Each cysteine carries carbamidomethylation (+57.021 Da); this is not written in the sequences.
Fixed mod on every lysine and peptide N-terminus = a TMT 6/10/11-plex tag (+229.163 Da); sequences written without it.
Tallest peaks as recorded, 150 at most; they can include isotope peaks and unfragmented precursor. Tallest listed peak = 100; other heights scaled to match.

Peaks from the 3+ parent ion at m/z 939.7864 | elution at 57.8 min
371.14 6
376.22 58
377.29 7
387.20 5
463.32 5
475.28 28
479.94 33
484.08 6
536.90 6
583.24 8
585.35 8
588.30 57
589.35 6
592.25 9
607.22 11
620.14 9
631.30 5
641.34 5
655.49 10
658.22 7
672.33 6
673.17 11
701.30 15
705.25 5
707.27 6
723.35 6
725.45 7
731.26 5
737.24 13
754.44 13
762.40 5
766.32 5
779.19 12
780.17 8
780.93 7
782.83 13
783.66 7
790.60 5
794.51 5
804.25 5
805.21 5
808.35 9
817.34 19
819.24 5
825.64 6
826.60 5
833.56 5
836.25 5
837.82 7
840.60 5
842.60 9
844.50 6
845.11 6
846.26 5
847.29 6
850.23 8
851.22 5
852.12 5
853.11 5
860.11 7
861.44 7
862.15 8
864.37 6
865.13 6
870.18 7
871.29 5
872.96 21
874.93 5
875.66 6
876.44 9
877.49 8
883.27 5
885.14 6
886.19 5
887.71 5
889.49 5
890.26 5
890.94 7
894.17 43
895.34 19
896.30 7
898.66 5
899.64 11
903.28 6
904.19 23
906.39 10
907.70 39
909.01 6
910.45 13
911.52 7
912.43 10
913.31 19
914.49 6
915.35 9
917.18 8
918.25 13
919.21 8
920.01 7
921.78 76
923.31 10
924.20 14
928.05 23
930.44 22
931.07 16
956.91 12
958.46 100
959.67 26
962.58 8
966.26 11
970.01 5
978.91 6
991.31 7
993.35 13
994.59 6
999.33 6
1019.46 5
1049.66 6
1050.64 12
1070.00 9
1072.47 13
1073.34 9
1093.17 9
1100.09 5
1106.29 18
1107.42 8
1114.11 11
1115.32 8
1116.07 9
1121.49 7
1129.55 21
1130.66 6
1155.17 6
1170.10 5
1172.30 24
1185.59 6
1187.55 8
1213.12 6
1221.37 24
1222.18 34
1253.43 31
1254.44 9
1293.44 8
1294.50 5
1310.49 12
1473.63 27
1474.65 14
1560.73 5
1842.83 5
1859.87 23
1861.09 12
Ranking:
  CSGMNDPDFGYSQGNPCILVK: near certain
Modified residues: only the fixed ones; Formula: C115[13C]8H191N29[15N]2O38S3; Theoretical neutral mass: 2816.3338 Da; Mass error: +1.3 ppm; Intensity explained: 43%; Cleavages seen: 15 of 20; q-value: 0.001; Source protein: Sodium/potassium-transporting ATPase subunit beta-3 (ATP1B3, P54709); Position in protein: 154-174; Protein's organism: Homo sapiens; Termini: one end was not made by the enzyme; Order not fixed by the main ion series: C1-N5, S12-Q13
Peaks accounted for:
m/z 958.46: y6
m/z 921.78: b15-H2O(2+)
m/z 376.22: y1
m/z 588.30: y3
m/z 894.17: b6
m/z 479.94: y6(2+)
m/z 1253.43: b9
m/z 475.28: y2
m/z 1473.63: b11
m/z 1221.37: b20(2+)
m/z 930.44: b15(2+)
m/z 1129.55: y8
m/z 895.34: b6+i
m/z 1106.29: b8
m/z 701.30: y4
m/z 1474.65: b11+i
m/z 754.44: y11(2+)
m/z 737.24: b11(2+)
m/z 782.83: y12(2+)
m/z 1072.47: y7
m/z 779.19: b5
m/z 1310.49: b10
m/z 673.17: y10(2+)
m/z 1254.44: b9+i
m/z 1073.34: y7+i
m/z 962.58: y15(2+)
m/z 1107.42: b8+i
m/z 1293.44: b10-NH3
m/z 861.44: y5
m/z 377.29: y1+i
m/z 991.31: b7
m/z 589.35: y3+i
m/z 978.91: b16(2+)
m/z 1130.66: y8+i
m/z 1294.50: b10-NH3+i

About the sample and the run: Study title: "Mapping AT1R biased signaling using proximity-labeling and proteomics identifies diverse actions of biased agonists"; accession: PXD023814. The sample originates from Homo sapiens. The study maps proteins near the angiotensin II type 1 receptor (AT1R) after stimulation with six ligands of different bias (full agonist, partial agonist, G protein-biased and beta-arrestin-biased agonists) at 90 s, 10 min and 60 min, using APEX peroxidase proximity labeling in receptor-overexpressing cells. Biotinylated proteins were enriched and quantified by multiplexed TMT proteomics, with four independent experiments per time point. Experimental condition: material: cells (streptavidin-enriched proximity-labeled proteins); genotype: doxycycline-inducible AT1R-APEX overexpression; extract: biotin-streptavidin enrichment; method: TMT multiplexed labeling, Orbitrap. For digestion, trypsin was used. Precursors were fragmented using CID. Fragment tolerance: 0.5 m/z.